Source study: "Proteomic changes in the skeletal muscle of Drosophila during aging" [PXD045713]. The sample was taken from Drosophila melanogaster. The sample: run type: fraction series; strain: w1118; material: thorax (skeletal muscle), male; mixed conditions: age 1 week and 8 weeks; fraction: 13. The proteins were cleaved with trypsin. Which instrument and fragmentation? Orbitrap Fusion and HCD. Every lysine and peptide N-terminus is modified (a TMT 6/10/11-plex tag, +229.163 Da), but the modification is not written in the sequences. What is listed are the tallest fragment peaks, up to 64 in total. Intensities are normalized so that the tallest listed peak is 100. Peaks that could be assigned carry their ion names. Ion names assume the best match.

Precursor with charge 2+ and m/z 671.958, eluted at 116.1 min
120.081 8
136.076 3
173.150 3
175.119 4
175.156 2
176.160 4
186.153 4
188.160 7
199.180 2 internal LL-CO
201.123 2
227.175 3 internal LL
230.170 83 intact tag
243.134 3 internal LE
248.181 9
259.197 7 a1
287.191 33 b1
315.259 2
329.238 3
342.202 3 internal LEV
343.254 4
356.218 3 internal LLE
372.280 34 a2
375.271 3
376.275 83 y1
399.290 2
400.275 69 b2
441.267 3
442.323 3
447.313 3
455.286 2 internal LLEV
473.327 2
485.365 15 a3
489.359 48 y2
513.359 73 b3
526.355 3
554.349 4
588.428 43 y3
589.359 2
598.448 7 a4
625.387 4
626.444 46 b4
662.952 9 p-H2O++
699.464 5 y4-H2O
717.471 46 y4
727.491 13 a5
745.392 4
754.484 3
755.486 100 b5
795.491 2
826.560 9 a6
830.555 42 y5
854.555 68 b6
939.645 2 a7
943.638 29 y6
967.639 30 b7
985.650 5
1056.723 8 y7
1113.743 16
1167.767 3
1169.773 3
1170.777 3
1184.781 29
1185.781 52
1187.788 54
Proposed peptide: GLLLEVIK, probability 0.99
Share of listed intensity explained: 78%; Bonds covered: 7 of 7; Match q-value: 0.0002; From protein: Regulatory protein zeste (Dmel\CG3548, Q9W140); Location: 77-84; Taxon: Drosophila melanogaster; Order not fixed by the main ion series: none